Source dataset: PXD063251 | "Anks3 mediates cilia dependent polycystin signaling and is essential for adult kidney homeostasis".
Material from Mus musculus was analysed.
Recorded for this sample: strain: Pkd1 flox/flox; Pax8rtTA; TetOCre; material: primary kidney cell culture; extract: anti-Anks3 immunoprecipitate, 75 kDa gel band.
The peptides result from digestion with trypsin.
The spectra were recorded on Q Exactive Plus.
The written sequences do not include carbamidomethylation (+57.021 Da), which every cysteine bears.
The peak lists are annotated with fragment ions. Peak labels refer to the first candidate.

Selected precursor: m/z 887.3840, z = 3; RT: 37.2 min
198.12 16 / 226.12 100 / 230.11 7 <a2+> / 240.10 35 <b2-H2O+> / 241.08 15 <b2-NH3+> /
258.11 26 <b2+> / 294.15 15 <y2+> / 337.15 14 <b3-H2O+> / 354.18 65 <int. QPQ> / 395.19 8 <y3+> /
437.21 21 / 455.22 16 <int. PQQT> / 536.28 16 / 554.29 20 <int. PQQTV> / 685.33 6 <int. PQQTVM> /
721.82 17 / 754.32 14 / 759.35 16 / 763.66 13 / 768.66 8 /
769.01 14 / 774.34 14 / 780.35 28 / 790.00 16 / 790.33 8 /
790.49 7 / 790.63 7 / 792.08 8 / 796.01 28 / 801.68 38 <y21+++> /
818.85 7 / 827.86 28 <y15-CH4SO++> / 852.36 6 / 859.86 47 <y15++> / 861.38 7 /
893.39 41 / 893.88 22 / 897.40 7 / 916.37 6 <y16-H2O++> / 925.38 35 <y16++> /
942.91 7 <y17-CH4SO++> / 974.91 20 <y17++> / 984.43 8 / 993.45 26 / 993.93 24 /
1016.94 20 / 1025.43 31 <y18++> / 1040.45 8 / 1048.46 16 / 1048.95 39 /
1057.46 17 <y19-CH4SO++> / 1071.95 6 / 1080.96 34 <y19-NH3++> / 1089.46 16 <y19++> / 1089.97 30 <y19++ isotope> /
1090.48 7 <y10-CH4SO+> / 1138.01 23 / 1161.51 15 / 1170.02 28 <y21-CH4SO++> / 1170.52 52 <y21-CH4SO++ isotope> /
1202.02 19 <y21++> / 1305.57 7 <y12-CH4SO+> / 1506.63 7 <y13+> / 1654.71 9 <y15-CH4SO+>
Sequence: EQPQQTVMPDHSQSASHM[+15.9949]ETTM[+15.9949]K (0.90)
Chemical formula: C106H170N32O42S3
Precursor mass error: -0.4 ppm
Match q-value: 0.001
Source protein: THO complex subunit 5 homolog (Thoc5, Q8BKT7)
Residues: 455-477
Species: Mus musculus
Measured neutral mass: 2659.130 Da
Residues the ladder does not order: E1-Q2, P3-Q4, P9-D10, H11-T20, M22-K23